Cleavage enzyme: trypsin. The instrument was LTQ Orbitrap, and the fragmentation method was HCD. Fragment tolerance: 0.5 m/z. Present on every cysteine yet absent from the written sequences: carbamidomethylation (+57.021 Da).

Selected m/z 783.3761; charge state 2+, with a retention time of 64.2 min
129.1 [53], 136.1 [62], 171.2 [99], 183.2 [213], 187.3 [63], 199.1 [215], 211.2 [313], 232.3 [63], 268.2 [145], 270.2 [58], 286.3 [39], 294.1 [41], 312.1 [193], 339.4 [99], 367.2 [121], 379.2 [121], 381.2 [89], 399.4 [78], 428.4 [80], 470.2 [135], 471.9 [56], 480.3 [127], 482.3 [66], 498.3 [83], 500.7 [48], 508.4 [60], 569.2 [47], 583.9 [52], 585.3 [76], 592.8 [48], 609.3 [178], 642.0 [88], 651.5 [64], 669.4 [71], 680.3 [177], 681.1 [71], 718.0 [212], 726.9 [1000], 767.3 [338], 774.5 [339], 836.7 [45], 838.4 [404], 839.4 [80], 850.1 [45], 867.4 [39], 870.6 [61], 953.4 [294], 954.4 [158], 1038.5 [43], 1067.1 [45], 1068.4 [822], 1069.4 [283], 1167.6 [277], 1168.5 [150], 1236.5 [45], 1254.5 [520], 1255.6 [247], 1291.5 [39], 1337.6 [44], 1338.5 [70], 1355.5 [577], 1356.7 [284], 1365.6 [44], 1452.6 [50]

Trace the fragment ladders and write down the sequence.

The neutral mass calculated from the precursor m/z 783.3761 and charge 2+ is 1564.738 Da.

y series, read from the C-terminus, beginning at water plus a proton (19.018):
y2 232.3: +213.3 = maybe G + R, or N + V; order not shown
y3 379.2: +146.9 = F
y4 508.4: +129.2 = E
y5 609.3: +100.9 = T
y6 680.3: +71.0 = A
y7 767.3: +87.0 = S
y8 838.4: +71.1 = A
y9 953.4: +115.0 = D
y10 1068.4: +115.0 = D
y11 1167.6: +99.2 = V
y12 1254.5: +86.9 = S
y13 1355.5: +101.0 = T
y14 1452.6: +97.1 = P
Last y ion to MH+: 113.1 = L/I

The b ions, taken from the N-terminus, build up from a proton (1.007):
b2 211.2: +210.2 = maybe L/I + P; order not shown
b3 312.1: +100.9 = T
b4 399.4: +87.3 = S
b5 498.3: +98.9 = V

What the steps support is LPTSVDDASATEF{213.3}; they leave the rest open. Mass does not tell L from I, so L stands for either.

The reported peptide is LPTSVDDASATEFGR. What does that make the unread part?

The gap of 213.3 is GR, calculated 213.123.
Peptide mass: 1564.737 Da (calculated).

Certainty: almost certain, 99%
Fragment ions: 726.9 -> y14^2, 1068.4 -> y10, 1355.5 -> y13, 1254.5 -> y12, 838.4 -> y8, 774.5 -> precursor-H2O^2, 767.3 -> y7, 211.2 -> b2, 953.4 -> y9, 1356.7 -> y13 M+1, 1069.4 -> y10 M+1, 1167.6 -> y11, 1255.6 -> y12 M+1, 183.2 -> a2, 718.0 -> y14-H2O^2, 312.1 -> b3, 609.3 -> y5, 680.3 -> y6, 954.4 -> y9 M+1, 1168.5 -> y11 M+1, 470.2 -> a5, 480.3 -> b5-H2O, 379.2 -> y3, 381.2 -> b4-H2O, 498.3 -> b5, 839.4 -> y8 M+1, 399.4 -> b4, 585.3 -> a6, 681.1 -> y6 M+1, 669.4 -> y13-H2O^2, 1338.5 -> y13-NH3, 232.3 -> y2, 508.4 -> y4, 1452.6 -> y14, 1236.5 -> y12-H2O, 1337.6 -> y13-H2O, 294.1 -> b3-H2O